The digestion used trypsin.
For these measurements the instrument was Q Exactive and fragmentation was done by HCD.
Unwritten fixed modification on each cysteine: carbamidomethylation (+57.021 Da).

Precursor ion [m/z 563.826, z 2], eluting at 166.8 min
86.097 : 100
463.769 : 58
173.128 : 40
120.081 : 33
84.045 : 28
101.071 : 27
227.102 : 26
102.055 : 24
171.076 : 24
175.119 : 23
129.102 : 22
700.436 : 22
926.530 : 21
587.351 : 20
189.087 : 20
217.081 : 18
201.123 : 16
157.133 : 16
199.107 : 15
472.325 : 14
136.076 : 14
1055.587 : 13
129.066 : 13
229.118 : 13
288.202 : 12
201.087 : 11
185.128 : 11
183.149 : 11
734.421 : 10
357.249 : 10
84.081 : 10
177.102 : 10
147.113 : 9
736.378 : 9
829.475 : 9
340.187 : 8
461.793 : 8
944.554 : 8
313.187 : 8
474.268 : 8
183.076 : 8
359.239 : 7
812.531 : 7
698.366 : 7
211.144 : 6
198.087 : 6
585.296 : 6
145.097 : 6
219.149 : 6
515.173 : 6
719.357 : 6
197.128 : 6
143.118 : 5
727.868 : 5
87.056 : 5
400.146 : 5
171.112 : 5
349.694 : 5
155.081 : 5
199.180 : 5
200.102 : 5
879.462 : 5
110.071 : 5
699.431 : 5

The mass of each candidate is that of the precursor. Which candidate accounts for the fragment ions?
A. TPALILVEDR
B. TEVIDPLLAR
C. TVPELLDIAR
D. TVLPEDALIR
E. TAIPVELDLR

C, i.e. TVPELLDIAR.

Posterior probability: 0.99
Assignments:
imm L/I 86.097
y8(2+) 463.769
a2 173.128
imm E-18 84.045
imm E 102.055
y1 175.119
y6 700.436
y8 926.530
y5 587.351
b2 201.123
y7 829.475
int PEL 340.187
y4 474.268
y3 359.239